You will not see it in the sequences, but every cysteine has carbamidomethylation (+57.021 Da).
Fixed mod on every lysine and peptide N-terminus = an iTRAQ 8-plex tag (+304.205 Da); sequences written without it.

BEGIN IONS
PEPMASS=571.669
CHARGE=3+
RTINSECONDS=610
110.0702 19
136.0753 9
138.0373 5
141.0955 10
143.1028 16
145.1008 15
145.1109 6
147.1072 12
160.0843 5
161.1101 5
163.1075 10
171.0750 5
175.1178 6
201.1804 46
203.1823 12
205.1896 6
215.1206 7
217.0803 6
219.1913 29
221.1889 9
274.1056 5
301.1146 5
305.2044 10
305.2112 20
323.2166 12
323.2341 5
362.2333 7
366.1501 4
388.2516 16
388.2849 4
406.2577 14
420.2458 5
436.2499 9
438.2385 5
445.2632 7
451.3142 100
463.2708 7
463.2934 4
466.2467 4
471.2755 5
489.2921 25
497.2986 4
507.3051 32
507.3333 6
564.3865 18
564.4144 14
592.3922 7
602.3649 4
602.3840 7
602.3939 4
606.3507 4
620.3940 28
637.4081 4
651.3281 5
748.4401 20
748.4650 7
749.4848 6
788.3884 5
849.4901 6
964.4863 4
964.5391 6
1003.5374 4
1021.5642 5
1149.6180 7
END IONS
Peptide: TTLQTDGQLK
Conf.: 99%
PTMs: only the fixed ones
Elemental formula: C60[13C]14H129N19[15N]2O24
Monoisotopic mass: 1711.9930 Da
Backbone bonds with an ion: 9 of 9
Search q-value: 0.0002
Neutral mass: 1711.985 Da
Explained peaks: 274.1056 [TDG internal] | 301.1146 [DGQ internal] | 305.2112 [whole tag] | 406.2577 [b1] | 451.3142 [y1] | 489.2921 [b2-H2O] | 507.3051 [b2] | 592.3922 [a3] | 602.3840 [b3-H2O] | 620.3940 [b3] | 748.4401 [b4] | 749.4848 [y4] | 849.4901 [b5] | 964.5391 [b6] | 1003.5374 [b7-H2O] | 1021.5642 [b7] | 1149.6180 [b8]

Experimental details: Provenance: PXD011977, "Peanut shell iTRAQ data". The sample was taken from Arachis hypogaea. Protein cleavage by trypsin. MS instrument: TripleTOF 5600.